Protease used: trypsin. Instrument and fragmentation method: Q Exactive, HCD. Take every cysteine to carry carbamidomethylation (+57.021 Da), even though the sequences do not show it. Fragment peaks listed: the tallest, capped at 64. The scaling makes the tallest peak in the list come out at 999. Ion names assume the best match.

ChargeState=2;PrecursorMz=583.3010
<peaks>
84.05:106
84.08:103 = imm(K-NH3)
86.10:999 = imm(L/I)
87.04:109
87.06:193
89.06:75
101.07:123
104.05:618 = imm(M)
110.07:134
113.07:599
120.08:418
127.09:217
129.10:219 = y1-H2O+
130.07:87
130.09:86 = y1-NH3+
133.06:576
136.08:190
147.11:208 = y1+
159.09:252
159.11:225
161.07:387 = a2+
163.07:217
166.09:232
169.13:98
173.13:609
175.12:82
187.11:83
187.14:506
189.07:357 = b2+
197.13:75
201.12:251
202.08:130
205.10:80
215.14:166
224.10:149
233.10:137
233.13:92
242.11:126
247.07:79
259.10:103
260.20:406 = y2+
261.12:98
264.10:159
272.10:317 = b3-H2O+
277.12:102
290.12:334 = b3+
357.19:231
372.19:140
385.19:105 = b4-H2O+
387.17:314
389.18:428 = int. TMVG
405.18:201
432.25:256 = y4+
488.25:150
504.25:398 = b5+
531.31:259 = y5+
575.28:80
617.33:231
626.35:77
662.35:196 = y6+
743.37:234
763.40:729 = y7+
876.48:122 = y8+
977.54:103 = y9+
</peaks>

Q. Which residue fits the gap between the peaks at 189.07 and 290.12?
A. gap=101.05; residue=threonine (T); residue mass=101.05

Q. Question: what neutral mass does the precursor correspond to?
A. With 1.00728 as the proton mass, (m/z − 1.00728) × 2 = 1164.587 Da.

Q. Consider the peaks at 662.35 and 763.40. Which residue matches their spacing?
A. Between the peaks lies a gap of 101.05, matching threonine (T), for which the residue mass is 101.05.

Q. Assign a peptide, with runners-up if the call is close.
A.
* GMTITMVGDLK (99%)

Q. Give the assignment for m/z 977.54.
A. Peak at m/z 977.54, assigned y9+: the last 9 residues (TITMVGDLK), charge 1+.

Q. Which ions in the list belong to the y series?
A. y1, y2, y4, y5, y6, y7, y8 and y9.

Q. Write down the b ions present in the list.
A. b2, b3 and b5.